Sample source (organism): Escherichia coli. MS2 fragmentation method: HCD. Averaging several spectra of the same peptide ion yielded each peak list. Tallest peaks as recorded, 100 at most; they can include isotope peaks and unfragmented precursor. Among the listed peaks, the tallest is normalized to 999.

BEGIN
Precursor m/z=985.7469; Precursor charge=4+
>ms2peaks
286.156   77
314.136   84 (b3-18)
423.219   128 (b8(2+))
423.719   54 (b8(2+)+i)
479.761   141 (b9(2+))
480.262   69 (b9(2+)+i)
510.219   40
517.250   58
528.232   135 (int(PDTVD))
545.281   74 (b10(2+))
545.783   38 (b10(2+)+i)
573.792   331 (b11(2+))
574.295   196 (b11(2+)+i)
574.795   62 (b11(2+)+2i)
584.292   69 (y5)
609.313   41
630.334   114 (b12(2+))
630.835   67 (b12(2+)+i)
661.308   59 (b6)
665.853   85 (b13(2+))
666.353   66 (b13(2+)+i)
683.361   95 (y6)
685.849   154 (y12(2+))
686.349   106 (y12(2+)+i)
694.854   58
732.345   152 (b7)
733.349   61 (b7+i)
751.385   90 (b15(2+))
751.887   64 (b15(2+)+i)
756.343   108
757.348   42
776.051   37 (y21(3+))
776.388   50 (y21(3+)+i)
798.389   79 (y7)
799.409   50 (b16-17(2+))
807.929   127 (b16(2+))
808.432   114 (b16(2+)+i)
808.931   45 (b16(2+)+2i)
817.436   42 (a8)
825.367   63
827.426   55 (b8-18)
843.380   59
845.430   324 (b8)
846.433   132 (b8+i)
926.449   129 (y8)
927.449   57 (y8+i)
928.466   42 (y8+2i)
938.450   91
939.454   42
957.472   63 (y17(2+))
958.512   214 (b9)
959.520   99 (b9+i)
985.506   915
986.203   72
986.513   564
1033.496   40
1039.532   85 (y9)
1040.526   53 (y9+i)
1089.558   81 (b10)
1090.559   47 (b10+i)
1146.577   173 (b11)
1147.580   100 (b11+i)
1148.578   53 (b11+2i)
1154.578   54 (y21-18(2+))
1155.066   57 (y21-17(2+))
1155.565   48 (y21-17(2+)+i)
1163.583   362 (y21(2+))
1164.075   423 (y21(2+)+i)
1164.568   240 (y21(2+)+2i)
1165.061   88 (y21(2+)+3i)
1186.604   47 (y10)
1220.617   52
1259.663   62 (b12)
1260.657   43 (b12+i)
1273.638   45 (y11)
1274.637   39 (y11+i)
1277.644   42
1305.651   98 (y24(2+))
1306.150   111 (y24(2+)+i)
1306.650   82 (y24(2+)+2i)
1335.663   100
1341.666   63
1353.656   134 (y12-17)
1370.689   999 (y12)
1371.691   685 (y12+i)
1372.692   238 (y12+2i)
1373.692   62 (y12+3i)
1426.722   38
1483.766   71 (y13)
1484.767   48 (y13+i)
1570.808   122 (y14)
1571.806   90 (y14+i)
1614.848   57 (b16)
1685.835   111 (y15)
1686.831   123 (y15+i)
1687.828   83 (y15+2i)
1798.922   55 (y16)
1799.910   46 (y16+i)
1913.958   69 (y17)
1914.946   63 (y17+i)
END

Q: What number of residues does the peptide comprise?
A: 37 residues.

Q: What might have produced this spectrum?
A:
#1 GHHTDIAIIMGLAGNLPDTVDIDSIPSFIQDVNTHGR, confident